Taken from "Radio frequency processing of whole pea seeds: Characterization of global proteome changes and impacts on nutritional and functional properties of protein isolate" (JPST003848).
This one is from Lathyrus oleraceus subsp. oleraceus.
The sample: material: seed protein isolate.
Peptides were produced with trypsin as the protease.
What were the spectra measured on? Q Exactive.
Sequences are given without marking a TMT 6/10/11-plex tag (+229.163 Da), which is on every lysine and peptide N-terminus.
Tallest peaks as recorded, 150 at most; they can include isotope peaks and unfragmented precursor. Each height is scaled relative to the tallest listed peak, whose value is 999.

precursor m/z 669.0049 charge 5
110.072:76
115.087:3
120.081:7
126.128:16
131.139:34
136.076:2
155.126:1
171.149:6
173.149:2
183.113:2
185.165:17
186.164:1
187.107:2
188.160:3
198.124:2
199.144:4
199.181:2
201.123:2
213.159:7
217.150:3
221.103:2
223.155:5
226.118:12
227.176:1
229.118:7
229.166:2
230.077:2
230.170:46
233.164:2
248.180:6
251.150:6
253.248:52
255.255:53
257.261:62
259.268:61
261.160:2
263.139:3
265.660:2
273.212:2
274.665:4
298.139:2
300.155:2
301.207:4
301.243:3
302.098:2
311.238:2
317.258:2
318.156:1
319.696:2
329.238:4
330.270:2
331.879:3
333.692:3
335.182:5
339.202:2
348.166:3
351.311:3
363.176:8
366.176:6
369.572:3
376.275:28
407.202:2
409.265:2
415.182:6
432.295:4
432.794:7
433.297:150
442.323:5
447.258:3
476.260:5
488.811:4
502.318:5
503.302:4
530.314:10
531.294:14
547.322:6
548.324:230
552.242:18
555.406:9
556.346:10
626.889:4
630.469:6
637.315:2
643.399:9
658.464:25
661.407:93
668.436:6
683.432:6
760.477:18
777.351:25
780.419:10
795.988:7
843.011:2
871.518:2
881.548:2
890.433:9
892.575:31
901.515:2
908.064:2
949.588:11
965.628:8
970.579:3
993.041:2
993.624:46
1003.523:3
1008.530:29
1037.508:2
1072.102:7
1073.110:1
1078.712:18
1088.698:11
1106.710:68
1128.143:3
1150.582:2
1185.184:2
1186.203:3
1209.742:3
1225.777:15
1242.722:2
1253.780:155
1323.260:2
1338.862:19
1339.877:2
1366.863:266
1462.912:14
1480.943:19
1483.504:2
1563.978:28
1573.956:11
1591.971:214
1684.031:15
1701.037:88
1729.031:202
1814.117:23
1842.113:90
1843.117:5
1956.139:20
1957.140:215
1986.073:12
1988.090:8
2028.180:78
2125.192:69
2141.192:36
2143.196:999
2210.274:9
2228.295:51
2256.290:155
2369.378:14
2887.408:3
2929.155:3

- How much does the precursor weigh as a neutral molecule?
  Result 3339.988 Da; calc: (m/z − 1.00728) × 5.

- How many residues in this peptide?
  24 amino acid residues.

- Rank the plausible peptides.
  AKPHTIFLPQHIDADLILVVLS[+27.9949]GK
Conf.: high

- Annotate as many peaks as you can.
  376.28 y1; 433.30 y2; 217.15 y2 2+; 548.32 y3; 274.67 y3 2+; 661.41 y4; 760.48 y5; 301.21 b1; 658.46 b2; 892.58 b4; 993.62 b5; 331.88 b5 3+; 1106.71 b6; 369.57 b6 3+; 1253.78 b7; 1366.86 b8; 1591.97 b10; 1729.03 b11; 1842.11 b12; 1957.14 b13; 2028.18 b14; 2143.20 b15; 1072.10 b15 2+; 2256.29 b16; 2369.38 b17; 1185.18 b17 2+; 530.31 y3-H2O; 531.29 y3-NH3; 265.66 y3-H2O 2+; 643.40 y4-H2O; 1088.70 b6-H2O; 1573.96 b10-H2O; 2125.19 b15-H2O; 273.21 a1; 630.47 a2; 965.63 a5; 1078.71 a6; 1225.78 a7; 1338.86 a8; 1563.98 a10; 1701.04 a11; 1814.12 a12; 2228.30 a16; 171.15 int. VV-CO; 185.17 int. LV-CO; 198.12 int. PQ-CO; 199.14 int. VV; 199.18 int. LI-CO; 201.12 int. ID-CO; 213.16 int. LV; 223.16 int. HI-CO; 226.12 int. PQ; 227.18 int. LI; 229.12 int. ID; 233.16 int. IF-CO; 251.15 int. HI; 261.16 int. IF; 300.16 int. IDA; 302.10 int. DAD; 339.20 int. LPQ; 363.18 int. PQH; 366.18 int. HID; 415.18 int. IDAD; 476.26 int. LPQH; 110.07 Imm-H; 120.08 Imm-F; 230.17 cleaved tag; 126.13 reporter ion; 131.14 reporter ion; 1339.88 a8 M+1; 1843.12 b12 M+1

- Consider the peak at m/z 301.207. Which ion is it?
  The ion at m/z 301.207 is b1, corresponding to the first residue (A), charge 1+.

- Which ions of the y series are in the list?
  y1, y2, y3, y4 and y5.

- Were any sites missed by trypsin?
  No site was missed.